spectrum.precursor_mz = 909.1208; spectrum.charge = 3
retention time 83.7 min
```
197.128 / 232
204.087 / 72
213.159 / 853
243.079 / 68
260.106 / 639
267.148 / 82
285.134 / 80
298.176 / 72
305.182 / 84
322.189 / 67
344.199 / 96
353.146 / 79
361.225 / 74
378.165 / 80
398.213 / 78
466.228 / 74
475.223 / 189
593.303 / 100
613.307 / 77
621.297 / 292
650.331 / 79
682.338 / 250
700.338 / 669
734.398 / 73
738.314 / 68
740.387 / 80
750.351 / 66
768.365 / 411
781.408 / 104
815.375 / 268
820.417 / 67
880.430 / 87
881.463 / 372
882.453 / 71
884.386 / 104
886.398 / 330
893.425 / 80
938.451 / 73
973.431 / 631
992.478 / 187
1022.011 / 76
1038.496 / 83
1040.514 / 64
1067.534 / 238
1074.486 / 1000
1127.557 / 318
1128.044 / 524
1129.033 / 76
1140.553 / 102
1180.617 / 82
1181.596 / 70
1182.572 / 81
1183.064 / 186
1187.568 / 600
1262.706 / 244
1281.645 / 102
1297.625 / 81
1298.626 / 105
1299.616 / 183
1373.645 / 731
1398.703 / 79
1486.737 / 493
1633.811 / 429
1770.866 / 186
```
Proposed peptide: LVMQPDGTLHFLWLTSADSQYFR
Assignment confidence: firm
Elemental formula: C126H185N31O35S
Calculated mass: 2724.3370 Da
Error: +1.3 ppm
Matched intensity: 62%
Source protein: Ig-like domain-containing protein (DPMN_071256, A0A9D3Z289)
Position in protein: 183-205
Observed mass: 2724.341 Da
Residues the ladder does not order: L1-V2, P5-L9, Q20-Y21, F22-R23
Interpreted peaks: 213.159 b(2), 260.106 MQ internal, 285.134 HF internal, 322.189 y(2), 344.199 b(3), 613.307 y(4), 621.297 PDGTLH internal, 682.338 y(5)-H2O, 700.338 y(5), 815.375 y(6), 886.398 y(7), 938.451 b(9)-NH3, 973.431 y(8), 1074.486 y(9), 1127.557 y(19)++, 1182.572 y(20)-H2O++, 1183.064 y(20)-NH3++, 1187.568 y(10), 1297.625 y(22)-H2O++, 1373.645 y(11), 1486.737 y(12), 1633.811 y(13), 1770.866 y(14)

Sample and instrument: The biological material was derived from Dreissena polymorpha. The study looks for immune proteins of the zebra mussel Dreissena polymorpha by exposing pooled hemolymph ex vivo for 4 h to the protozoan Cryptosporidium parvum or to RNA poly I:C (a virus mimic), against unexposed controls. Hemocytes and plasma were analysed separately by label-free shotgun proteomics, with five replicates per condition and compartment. Proteins were digested with trypsin. The peptides were measured on Q Exactive HF.